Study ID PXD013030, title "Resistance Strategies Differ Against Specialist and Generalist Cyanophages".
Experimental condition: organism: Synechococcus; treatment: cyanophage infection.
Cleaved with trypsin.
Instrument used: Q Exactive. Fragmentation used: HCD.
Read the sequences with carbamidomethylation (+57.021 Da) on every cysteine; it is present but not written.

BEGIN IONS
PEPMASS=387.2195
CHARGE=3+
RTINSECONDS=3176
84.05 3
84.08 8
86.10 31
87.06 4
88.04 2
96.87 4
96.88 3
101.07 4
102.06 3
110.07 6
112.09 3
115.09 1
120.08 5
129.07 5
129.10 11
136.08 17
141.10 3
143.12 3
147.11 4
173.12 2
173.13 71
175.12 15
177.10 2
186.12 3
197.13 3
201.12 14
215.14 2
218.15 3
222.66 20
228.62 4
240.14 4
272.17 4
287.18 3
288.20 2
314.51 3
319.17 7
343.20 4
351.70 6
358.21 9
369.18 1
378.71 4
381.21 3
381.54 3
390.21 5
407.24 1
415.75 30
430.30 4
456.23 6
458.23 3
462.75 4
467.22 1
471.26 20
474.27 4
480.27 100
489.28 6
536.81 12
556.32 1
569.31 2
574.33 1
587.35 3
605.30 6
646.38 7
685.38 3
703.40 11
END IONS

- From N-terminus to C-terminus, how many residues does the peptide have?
  The peptide has 9 residues.

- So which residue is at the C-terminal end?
  Arginine [R].

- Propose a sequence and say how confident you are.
  SLEKEELRR [0.99]

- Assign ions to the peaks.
  immonium E-H2O (84.05), immonium K-NH3 (84.08), immonium L/I (86.10), immonium E (102.06), immonium R-NH3 (112.09), a2 (173.13), y1 (175.12), b2 (201.12), y3(2+) (222.66), y4(2+) (287.18), y5(2+) (351.70), y8(3+) (358.21), parent-H2O(3+) (381.21), parent-NH3(3+) (381.54), y6-NH3(2+) (407.24), y6(2+) (415.75), y7-H2O(2+) (471.26), y7(2+) (480.27), y8(2+) (536.81), y4-NH3 (556.32)